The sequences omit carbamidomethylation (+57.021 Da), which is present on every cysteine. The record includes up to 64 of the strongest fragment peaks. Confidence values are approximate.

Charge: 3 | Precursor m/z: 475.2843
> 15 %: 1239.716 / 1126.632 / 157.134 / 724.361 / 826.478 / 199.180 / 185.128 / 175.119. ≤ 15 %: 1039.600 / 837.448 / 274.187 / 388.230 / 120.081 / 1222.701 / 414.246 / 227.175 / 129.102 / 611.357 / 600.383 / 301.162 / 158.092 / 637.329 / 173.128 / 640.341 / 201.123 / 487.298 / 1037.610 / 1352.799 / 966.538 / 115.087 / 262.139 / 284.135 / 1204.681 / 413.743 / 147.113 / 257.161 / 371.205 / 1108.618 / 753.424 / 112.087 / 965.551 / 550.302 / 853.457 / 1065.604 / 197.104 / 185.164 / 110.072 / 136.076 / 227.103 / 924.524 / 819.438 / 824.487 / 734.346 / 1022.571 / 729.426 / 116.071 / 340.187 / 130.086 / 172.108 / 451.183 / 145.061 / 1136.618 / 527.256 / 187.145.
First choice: ALLSGRPELVGGVR (99%)
PTMs: none; Elemental formula: C62H110N20O18; Calculated mass: 1422.8307 Da; Mass error: +0.3 ppm; Intensity explained: 78%; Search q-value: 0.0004; Observed mass: 1422.831 Da
Interpreted peaks: 112.087 imm R-NH3 | 145.061 int. SG | 157.134 a2 | 158.092 y1-NH3 | 173.128 int. LS-CO | 175.119 y1 | 185.128 b2 | 199.180 int. LL-CO | 201.123 int. LS | 227.103 int. PE | 227.175 int. LL | 257.161 y2-NH3 | 274.187 y2 | 301.162 int. SGR | 340.187 int. PEL | 371.205 y4-NH3 | 388.230 y4 | 413.743 y8^2 | 414.246 int. LSGR | 487.298 y5 | 600.383 y6 | 611.357 y12-H2O^2 | 729.426 y7 | 826.478 y8 | 965.551 y9-NH3 | 1022.571 y10-NH3 | 1039.600 y10 | 1108.618 y11-H2O | 1126.632 y11 | 1222.701 y12-NH3 | 1239.716 y12 | 1352.799 y13

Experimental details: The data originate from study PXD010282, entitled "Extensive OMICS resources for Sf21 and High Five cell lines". Species in the dataset: Spodoptera frugiperda and Trichoplusia ni. The sample: strain: Sf21; material: cells; extract: tryptic peptides, high pH reversed-phase prefractionated; method: MaxQuant Andromeda peak list, HCD FTMS. Proteins were cut into peptides with trypsin. Note that fragments of known charge are reported as if singly charged.